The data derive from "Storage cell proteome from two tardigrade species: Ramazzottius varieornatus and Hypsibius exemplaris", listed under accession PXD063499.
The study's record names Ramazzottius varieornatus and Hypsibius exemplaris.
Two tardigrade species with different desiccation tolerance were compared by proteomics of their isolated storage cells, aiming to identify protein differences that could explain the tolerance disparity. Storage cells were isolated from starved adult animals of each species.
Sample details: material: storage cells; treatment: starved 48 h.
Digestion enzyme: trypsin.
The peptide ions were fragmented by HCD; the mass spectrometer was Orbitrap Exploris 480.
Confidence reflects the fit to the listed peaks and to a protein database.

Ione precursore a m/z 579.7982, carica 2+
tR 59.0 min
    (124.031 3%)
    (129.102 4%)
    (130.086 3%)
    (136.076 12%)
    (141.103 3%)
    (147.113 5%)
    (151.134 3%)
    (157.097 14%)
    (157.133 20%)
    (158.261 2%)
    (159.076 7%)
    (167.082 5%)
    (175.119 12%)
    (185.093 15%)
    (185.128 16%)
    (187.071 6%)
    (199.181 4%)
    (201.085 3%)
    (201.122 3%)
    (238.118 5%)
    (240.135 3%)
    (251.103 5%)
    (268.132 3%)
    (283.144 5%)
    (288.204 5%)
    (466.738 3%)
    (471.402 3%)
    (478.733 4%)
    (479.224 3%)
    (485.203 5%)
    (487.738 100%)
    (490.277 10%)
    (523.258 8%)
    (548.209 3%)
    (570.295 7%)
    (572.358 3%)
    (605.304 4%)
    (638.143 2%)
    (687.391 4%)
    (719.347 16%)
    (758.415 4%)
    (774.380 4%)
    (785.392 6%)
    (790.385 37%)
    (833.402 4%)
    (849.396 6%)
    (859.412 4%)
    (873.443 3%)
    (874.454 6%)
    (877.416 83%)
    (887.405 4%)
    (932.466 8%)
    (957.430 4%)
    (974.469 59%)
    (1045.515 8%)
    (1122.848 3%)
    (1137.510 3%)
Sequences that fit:
  IAPSANDW(ox)IR (very likely, 90%)
Modifications: oxidation on W8
Elemental formula: C51H79N15O16
Theoretical neutral mass: 1157.5829 Da
Mass error: -0.9 ppm
Share of listed intensity explained: 73%
Bonds covered: 9 of 9
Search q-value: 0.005
Residues whose order the peaks leave open: none
What each peak is:
157.097  internal PS-28
157.133  a2
159.076  internal SA
167.082  internal PS-18
175.119  y1
185.093  internal PS
185.128  b2
288.204  y2
478.733  y8-18^2+
479.224  y8-17^2+
487.738  y8^2+
490.277  y3
523.258  y9^2+
605.304  y4
719.347  y5
790.385  y6
859.412  y7-18
877.416  y7
974.469  y8
1045.515  y9